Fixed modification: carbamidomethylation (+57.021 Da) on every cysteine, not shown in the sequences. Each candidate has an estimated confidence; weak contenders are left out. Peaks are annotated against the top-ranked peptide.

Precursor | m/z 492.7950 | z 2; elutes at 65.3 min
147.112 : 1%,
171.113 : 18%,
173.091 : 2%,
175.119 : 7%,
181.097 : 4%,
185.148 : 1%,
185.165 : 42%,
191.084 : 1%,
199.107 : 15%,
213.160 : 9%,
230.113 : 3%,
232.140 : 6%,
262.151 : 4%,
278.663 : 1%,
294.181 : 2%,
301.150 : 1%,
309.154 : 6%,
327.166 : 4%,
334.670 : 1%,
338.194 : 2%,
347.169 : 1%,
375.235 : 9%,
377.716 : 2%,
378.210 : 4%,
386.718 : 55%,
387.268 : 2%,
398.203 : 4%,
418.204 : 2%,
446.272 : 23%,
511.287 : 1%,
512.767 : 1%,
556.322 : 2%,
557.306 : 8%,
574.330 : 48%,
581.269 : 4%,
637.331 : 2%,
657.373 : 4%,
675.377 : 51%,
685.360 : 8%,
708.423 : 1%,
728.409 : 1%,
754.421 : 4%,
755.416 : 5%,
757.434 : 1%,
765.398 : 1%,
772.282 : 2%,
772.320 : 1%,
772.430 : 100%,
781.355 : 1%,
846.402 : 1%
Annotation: internal-PT-CO = 171.11 | y1 = 175.12 | internal-PT-H2O = 181.10 | a2 = 185.17 | internal-PT = 199.11 | b2 = 213.16 | internal-TQ = 230.11 | y2 = 262.15 | y5-H2O(2+) = 278.66 | internal-TQA = 301.15 | internal-PTQ-H2O = 309.15 | internal-PTQ = 327.17 | y6(2+) = 338.19 | y3 = 375.24 | y7-H2O(2+) = 377.72 | y7-NH3(2+) = 378.21 | y7(2+) = 386.72 | internal-PTQA = 398.20 | y4 = 446.27 | internal-PTQAL = 511.29 | y5-H2O = 556.32 | y5-NH3 = 557.31 | y5 = 574.33 | y6-H2O = 657.37 | y6 = 675.38 | y7-H2O = 754.42 | y7 = 772.43
Candidates:
  LVPTQALSR: secure
Bond coverage: 7 of 8; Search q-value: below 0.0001; Protein: UVB-resistance protein (B9G79_06835, A0A1Z3N779); Organism: Bdellovibrio bacteriovorus; Neutral mass: 983.575 Da; Order not shown by the fragments: L1-V2

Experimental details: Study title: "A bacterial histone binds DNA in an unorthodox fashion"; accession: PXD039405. Experimental condition: organism: Bdellovibrio bacteriovorus; material: cells; extract: whole cell extract; method: Q Exactive, HCD, 120 min gradient. Enzyme used for proteolysis: trypsin. For these spectra the fragmentation method was HCD.